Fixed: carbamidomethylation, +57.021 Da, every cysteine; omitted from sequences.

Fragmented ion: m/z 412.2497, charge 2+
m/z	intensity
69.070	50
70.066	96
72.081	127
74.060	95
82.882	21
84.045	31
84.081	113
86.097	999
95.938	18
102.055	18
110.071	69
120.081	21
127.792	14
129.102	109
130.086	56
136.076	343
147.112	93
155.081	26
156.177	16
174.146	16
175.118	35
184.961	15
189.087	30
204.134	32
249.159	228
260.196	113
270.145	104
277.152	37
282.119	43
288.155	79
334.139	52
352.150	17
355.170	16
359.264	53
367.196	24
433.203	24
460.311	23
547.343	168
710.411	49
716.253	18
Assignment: IYSTVLK
Certainty: confident
Lower-ranked matches: none close
Modified residues: none
Formula: C39H66N8O11
Calculated monoisotopic mass: 822.4851 Da
Mass error: -0.3 ppm
Share of listed intensity explained: 83%
Protein match: CTP synthase (pyrG, A0ABN3ZDM4)
Organism: Bacillus atrophaeus
Residues the ladder does not order: none
Peak annotations:
69.070	50	?
70.066	96	?
72.081	127	Imm-V
74.060	95	Imm-T
82.882	21	?
84.045	31	?
84.081	113	Imm-K-NH3
86.097	999	Imm-L/I
95.938	18	?
102.055	18	?
110.071	69	?
120.081	21	?
127.792	14	?
129.102	109	y1-H2O
130.086	56	y1-NH3
136.076	343	Imm-Y
147.112	93	y1
155.081	26	?
156.177	16	?
174.146	16	?
175.118	35	?
184.961	15	?
189.087	30	internal ST
204.134	32	?
249.159	228	a2
260.196	113	y2
270.145	104	internal STV-H2O
277.152	37	b2
282.119	43	?
288.155	79	internal STV
334.139	52	internal YST-H2O
352.150	17	internal YST
355.170	16	?
359.264	53	y3
367.196	24	?
433.203	24	?
460.311	23	y4
547.343	168	y5
710.411	49	y6
716.253	18	?

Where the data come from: Sample organism: Bacillus atrophaeus ATCC 9372. Spore proteins briefly migrated on SDS-PAGE, excised as a single band, trypsin digested, and analysed by LC-MS/MS on a Q Exactive HF. Sample conditions: strain: ATCC 9372; material: spores; extract: SDS-PAGE single band, trypsin digest. The peptides come from proteins digested with trypsin. Measured on Q Exactive HF.